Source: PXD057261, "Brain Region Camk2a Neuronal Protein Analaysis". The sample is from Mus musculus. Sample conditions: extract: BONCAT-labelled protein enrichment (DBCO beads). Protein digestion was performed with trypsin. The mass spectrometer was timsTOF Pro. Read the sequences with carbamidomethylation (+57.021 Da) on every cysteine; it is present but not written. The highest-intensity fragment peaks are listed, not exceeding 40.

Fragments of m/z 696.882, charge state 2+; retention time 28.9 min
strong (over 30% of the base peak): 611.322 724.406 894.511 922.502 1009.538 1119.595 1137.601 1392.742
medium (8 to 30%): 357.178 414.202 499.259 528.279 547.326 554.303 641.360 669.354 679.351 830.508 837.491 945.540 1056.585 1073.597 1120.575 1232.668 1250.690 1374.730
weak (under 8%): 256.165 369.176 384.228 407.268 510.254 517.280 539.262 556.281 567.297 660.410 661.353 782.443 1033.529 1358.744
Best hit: AAIQDGLLGM[+15.9949]FLK - firm
Mods: oxidation on M10
Order not shown by the fragments: F11-K13
Explained peaks: 256.165 (b(3)); 357.178 (internal-IQD); 384.228 (b(4)); 407.268 (y(3)); 414.202 (internal-IQDG); 499.259 (b(5)); 528.279 (a(6)); 547.326 (y(5)-CH4SO); 554.303 (y(4)); 556.281 (b(6)); 611.322 (y(5)); 641.360 (a(7)); 660.410 (y(6)-CH4SO); 661.353 (y(12)++); 669.354 (b(7)); 724.406 (y(6)); 782.443 (b(8)); 837.491 (y(7)); 894.511 (y(8)); 922.502 (b(10)-CH4SO); 945.540 (y(9)-CH4SO); 1009.538 (y(9)); 1073.597 (y(10)-CH4SO); 1119.595 (y(10)-H2O); 1120.575 (y(10)-NH3); 1137.601 (y(10)); 1232.668 (y(11)-H2O); 1250.690 (y(11))